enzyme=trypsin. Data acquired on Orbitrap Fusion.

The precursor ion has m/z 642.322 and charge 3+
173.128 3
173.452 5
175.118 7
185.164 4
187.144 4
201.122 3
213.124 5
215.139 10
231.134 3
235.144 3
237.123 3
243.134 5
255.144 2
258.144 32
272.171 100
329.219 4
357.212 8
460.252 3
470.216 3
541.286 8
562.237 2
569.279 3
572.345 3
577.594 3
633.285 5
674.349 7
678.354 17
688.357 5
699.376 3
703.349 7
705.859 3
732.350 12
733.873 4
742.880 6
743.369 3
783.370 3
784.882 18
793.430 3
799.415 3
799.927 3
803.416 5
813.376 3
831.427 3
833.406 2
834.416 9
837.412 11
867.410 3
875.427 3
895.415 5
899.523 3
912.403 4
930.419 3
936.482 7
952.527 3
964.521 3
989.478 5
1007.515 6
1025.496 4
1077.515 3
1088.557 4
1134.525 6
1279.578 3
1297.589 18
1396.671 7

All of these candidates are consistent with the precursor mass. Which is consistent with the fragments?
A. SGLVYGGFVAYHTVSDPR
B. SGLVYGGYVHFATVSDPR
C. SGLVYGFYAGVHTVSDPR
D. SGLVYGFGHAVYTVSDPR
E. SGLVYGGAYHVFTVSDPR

Option D.

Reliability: secure, 99%
Assigned peaks:
| m/z | ion |
|---|---|
| 173.128 | TV-CO internal |
| 175.118 | y1 |
| 201.122 | TV internal |
| 255.144 | y2-NH3 |
| 258.144 | b3 |
| 272.171 | y2 |
| 329.219 | a4 |
| 357.212 | b4 |
| 674.349 | y6 |
| 703.349 | y13 2+ |
| 784.882 | y14 2+ |
| 834.416 | y15 2+ |
| 837.412 | y7 |
| 936.482 | y8 |
| 989.478 | b10 |
| 1007.515 | y9 |
| 1088.557 | b11 |